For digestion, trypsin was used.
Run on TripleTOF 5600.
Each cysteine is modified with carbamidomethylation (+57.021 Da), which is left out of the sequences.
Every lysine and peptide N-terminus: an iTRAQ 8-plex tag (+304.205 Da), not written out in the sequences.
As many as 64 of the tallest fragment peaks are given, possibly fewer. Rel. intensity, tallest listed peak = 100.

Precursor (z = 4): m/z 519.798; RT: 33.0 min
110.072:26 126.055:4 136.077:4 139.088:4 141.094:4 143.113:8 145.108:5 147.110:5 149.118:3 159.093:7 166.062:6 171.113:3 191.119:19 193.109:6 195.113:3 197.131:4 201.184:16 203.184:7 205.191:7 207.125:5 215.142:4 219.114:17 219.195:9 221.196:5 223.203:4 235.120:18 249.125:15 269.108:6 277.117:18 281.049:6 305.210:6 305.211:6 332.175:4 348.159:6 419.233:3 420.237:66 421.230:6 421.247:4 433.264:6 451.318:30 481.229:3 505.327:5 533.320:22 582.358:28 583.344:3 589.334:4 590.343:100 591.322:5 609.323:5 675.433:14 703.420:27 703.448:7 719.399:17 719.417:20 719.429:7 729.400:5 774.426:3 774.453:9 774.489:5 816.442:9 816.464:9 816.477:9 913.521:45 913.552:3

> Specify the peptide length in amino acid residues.
Number of residues: 13.

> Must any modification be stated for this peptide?
No, nothing to report.

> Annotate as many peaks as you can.
| m/z | ion |
|---|---|
| 451.318 | y1 |
| 582.358 | y2 |
| 719.417 | y3 |
| 816.464 | y4 |
| 913.521 | y5 |
| 420.237 | b1 |
| 533.320 | b2 |
| 590.343 | b3 |
| 703.420 | b4 |
| 774.453 | b5 |
| 505.327 | a2 |
| 675.433 | a4 |
| 171.113 | int LG |
| 191.119 | int AF-CO |
| 195.113 | int PP |
| 207.125 | int PH-CO |
| 219.114 | int AF |
| 235.120 | int PH |
| 277.117 | int FE |
| 110.072 | imm(H) |
| 305.211 | intact tag |

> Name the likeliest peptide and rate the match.
DLGLAFEIPPHMK
Confidence: 0.99

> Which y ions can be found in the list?
y1, y2, y3, y4 and y5.